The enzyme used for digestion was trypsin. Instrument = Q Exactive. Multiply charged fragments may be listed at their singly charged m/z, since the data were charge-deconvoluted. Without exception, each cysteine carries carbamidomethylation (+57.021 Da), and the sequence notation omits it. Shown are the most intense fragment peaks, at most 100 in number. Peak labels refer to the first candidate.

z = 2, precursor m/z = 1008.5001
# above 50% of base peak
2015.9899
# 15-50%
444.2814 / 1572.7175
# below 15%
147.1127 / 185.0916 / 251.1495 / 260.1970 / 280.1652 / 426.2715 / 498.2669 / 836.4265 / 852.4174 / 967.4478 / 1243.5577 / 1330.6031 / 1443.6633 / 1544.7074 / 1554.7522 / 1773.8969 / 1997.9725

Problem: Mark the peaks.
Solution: 147.1127: y1 +K; 260.1970: y2 +I; 444.2814: y4 +PS; 1773.8969: y16; 498.2669: b4; 852.4174: b8; 967.4478: b9 +D; 1243.5577: b11 +FE; 1443.6633: b13 +SL; 1572.7175: b14 +E; 426.2715: y4-H2O; 2015.9899: precursor

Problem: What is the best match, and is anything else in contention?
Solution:
- (ac)-AEVRPAADDFESLEPSIK (0.99)

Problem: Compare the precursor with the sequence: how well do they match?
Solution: Calculated m/z: 1008.4997; error: +0.4 ppm.

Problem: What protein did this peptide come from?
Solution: ATPase ASNA1 homolog (v1g161623, A7RQM5), residues 2 to 19.

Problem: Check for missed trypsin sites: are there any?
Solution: Missed sites: 0.

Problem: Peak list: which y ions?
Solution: y1, y2, y4 and y16.